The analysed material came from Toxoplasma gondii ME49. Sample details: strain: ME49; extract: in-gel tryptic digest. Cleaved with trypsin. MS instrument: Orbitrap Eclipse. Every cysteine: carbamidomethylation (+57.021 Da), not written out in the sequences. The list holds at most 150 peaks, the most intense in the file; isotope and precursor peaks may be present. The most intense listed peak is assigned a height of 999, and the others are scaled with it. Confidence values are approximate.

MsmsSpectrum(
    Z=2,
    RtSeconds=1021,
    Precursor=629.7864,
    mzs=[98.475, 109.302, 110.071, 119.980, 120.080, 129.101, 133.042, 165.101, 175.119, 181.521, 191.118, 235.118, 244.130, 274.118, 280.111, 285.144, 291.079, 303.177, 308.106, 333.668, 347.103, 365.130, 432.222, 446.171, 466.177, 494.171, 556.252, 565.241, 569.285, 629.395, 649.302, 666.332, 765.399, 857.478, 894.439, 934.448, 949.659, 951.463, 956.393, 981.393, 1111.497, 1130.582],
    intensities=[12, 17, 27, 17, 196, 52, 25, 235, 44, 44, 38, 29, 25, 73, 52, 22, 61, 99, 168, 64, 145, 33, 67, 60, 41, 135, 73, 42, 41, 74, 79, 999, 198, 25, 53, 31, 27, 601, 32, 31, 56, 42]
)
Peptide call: FCGEVPHEQR 0.99
Modified residues: only the fixed ones
Molecular formula: C53H79N17O17S
Monoisotopic mass: 1257.5561 Da
Mass error: +1.7 ppm
Share of listed intensity explained: 80%
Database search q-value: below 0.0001
Organism: Toxoplasma gondii
Measured neutral mass: 1257.558 Da
Order not fixed by the main ion series: none
Ions assigned: 175.119 y1+; 303.177 y2+; 432.222 y3+; 569.285 y4+; 666.332 y5+; 333.668 y5++; 765.399 y6+; 894.439 y7+; 951.463 y8+; 1111.497 y9+; 556.252 y9++; 308.106 b2+; 365.130 b3+; 494.171 b4+; 956.393 b8+; 649.302 y5-NH3+; 934.448 y8-NH3+; 280.111 a2+; 466.177 a4+; 235.118 int. PH; 347.103 int. CGE; 446.171 int. CGEV; 110.071 Imm-H; 120.080 Imm-F; 133.042 Imm-C(cam)